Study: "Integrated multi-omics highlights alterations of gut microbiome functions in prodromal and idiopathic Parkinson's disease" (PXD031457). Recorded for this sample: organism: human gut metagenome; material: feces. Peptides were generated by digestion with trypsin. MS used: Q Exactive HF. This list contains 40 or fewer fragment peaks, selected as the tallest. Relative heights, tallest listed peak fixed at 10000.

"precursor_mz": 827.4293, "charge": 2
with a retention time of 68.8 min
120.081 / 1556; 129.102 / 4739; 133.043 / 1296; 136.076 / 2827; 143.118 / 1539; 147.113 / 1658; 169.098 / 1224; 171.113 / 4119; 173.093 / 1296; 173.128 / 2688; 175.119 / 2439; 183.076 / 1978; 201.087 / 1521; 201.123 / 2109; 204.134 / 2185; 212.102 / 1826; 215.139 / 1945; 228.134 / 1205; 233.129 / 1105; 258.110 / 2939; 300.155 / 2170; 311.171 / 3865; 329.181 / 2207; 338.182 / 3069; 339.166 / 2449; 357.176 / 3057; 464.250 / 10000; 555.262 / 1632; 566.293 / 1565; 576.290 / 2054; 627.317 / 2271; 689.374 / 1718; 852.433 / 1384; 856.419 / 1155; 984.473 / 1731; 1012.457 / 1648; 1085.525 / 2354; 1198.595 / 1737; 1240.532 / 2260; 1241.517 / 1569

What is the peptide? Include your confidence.
1) EAGVVLTGAGATYPYGK, 0.99

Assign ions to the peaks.
y1-H2O at 129.102, immonium Y at 136.076, y1 at 147.113, a2 at 173.093, b2-H2O at 183.076, b2 at 201.087, y2 at 204.134, internal LT at 215.139, internal AGV at 228.134, b3 at 258.110, a4 at 329.181, b4-H2O at 339.166, b4 at 357.176, y4 at 464.250, y5 at 627.317, y8 at 856.419, y10 at 984.473, y11 at 1085.525